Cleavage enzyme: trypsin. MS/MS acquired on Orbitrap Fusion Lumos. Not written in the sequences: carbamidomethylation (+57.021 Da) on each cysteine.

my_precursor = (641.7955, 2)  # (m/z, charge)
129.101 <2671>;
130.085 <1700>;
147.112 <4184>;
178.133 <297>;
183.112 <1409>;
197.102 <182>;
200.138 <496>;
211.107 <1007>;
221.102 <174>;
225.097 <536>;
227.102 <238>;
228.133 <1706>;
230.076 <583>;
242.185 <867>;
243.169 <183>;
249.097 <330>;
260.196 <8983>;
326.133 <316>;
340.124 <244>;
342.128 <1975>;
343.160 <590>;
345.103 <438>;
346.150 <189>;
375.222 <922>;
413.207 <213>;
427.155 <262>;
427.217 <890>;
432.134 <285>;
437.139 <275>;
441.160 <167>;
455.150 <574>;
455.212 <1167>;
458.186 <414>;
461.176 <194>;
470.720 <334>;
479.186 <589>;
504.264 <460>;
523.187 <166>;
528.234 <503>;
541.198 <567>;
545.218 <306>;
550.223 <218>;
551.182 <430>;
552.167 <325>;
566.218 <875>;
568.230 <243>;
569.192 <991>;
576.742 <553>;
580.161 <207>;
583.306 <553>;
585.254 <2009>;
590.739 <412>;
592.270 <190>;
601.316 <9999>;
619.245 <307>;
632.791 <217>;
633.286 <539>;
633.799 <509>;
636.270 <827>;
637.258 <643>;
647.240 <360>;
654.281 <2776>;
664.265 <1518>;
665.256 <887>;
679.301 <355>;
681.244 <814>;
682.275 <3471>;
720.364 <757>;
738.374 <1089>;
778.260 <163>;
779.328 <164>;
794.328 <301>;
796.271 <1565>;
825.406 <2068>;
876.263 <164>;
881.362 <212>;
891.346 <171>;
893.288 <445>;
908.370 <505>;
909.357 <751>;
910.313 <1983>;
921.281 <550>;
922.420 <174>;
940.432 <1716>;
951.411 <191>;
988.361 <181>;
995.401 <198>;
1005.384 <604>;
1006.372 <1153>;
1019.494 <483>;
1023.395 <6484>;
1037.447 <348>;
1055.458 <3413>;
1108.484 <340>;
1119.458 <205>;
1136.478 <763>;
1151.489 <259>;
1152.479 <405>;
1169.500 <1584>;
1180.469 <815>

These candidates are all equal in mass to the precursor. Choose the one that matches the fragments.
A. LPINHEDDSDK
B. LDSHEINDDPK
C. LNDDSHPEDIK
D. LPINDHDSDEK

C = LNDDSHPEDIK. The counts of b and y ions that match are 4 for A, 4 for B, 23 for C and 4 for D.

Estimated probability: 99%
Ions assigned: 129.101 [y1-H2O]; 130.085 [y1-NH3]; 147.112 [y1]; 197.102 [int(SH-CO)]; 200.138 [a2]; 211.107 [b2-NH3]; 225.097 [int(SH)]; 227.102 [int(PE)]; 228.133 [b2]; 230.076 [int(ND)]; 242.185 [y2-H2O]; 243.169 [y2-NH3]; 260.196 [y2]; 326.133 [b3-NH3]; 340.124 [int(DSH)]; 342.128 [int(PED)]; 343.160 [b3]; 345.103 [int(NDD)]; 375.222 [y3]; 413.207 [y7++]; 432.134 [int(NDDS)]; 441.160 [b4-NH3]; 455.150 [int(DDSH)]; 455.212 [int(PEDI)]; 458.186 [b4]; 470.720 [y8++]; 479.186 [int(HPED)]; 504.264 [y4]; 528.234 [y9++]; 545.218 [b5]; 576.742 [y10-NH3++]; 583.306 [y5-H2O]; 585.254 [y10++]; 601.316 [y5]; 632.791 [prec-H2O++]; 633.286 [prec-NH3++]; 654.281 [a6]; 664.265 [b6-H2O]; 682.275 [b6]; 720.364 [y6-H2O]; 738.374 [y6]; 779.328 [b7]; 825.406 [y7]; 891.346 [b8-NH3]; 908.370 [b8]; 922.420 [y8-H2O]; 940.432 [y8]; 995.401 [a9]; 1005.384 [b9-H2O]; 1006.372 [b9-NH3]; 1023.395 [b9]; 1037.447 [y9-H2O]; 1055.458 [y9]; 1108.484 [a10]; 1119.458 [b10-NH3]; 1136.478 [b10]; 1151.489 [y10-H2O]; 1152.479 [y10-NH3]; 1169.500 [y10]